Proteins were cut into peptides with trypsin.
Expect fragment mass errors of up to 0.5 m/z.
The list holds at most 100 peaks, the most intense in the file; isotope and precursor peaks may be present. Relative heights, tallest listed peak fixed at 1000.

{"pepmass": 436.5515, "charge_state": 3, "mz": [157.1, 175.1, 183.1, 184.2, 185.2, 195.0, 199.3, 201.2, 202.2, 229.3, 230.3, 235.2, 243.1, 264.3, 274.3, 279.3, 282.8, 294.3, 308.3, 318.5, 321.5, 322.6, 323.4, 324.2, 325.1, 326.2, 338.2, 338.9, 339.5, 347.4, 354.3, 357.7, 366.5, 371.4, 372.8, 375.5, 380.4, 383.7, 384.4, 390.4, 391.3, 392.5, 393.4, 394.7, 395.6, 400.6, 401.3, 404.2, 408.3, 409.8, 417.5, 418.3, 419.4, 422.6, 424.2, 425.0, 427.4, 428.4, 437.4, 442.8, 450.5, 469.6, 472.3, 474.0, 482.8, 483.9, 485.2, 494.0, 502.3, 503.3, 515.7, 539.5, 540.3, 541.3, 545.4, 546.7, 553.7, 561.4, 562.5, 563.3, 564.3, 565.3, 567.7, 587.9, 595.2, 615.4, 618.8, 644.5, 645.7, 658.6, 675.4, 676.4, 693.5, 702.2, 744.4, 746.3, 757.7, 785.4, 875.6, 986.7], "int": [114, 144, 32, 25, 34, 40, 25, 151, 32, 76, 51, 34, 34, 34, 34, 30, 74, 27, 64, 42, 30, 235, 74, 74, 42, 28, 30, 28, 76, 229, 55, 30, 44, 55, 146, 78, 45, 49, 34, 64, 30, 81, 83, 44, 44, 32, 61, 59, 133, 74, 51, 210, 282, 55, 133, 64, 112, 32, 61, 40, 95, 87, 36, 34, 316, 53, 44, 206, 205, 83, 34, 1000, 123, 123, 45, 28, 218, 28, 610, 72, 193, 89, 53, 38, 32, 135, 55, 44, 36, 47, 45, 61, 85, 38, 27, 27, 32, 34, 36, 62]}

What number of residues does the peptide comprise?
It contains 11 residues.

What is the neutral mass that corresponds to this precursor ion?
Result 1306.633 Da; calc: (m/z − 1.00728) × 3.

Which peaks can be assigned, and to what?
562.5 y9++, 347.4 y5++, 494.0 b9++, 502.3 b5, 564.3 y4, 372.8 b7++, 175.1 y1, 615.4 b6, 157.1 y1-H2O or a2, 450.5 y3, 565.3 y4 M+1, 469.6 y7++, 693.5 y5, 503.3 b5 M+1, 986.7 b9, 371.4 b4, 185.2 b2, 744.4 b7

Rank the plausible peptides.
AIGEMIENQFR
Estimated confidence: 0.99

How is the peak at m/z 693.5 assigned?
The peak at m/z 693.5 is assigned to y5, which represents the last 5 residues (ENQFR), charge 1+.

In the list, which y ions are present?
y1, y3, y4, y5, y7 and y9.